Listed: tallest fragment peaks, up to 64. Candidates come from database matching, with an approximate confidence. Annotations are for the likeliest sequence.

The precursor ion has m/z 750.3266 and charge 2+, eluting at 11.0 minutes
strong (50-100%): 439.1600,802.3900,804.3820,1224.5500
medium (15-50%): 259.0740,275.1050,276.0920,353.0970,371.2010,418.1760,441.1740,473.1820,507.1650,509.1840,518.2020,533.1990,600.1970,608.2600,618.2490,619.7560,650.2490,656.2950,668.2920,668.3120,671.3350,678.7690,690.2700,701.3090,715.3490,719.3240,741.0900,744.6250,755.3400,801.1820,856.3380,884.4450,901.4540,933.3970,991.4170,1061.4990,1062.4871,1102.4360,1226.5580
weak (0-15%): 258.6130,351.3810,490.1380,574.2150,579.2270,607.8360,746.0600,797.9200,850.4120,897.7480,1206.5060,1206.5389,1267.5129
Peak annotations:
ion	m/z
y3	371.20
y6	715.35
y7	802.39
y8	901.45
y9	1061.50
y10	1224.55
b3	439.16
y8-NH3	884.45
y10-H2O	1206.54
y11-NH3(2+)	668.29
b2-NH3	259.07
int(VSC[+57.0215]A)	418.18
int(C[+57.0215]VSC[+57.0215])	507.17
Match: M[+15.9949]QYC[+57.0215]VSC[+57.0215]AIHSK
Estimated probability: 99%
Molecular formula: C61H98N18O20S3; Monoisotopic mass: 1498.6367 Da; Error: +1.3 ppm; Matched intensity: 33%; Cleavages seen: 6 of 11; Observed mass: 1498.639 Da; Order not shown by the fragments: M1-Q2, C7-I9, H10-K12

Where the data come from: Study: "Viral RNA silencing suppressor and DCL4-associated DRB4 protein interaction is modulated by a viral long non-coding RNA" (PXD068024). The sample derives from Nicotiana benthamiana. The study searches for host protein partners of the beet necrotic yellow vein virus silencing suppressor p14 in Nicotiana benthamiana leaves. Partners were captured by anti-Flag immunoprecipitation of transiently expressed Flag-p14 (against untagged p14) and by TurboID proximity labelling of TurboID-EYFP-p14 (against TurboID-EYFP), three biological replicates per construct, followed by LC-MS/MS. Sample details: material: leaf; treatment: TurboID-EYFP-p14 (bait); extract: streptavidin enrichment of biotinylated proteins; dose: 200 µM biotin; time: 40 h post-infiltration plus 6 h biotin; method: timsTOF Pro 2, DDA. Protein digestion was performed with trypsin.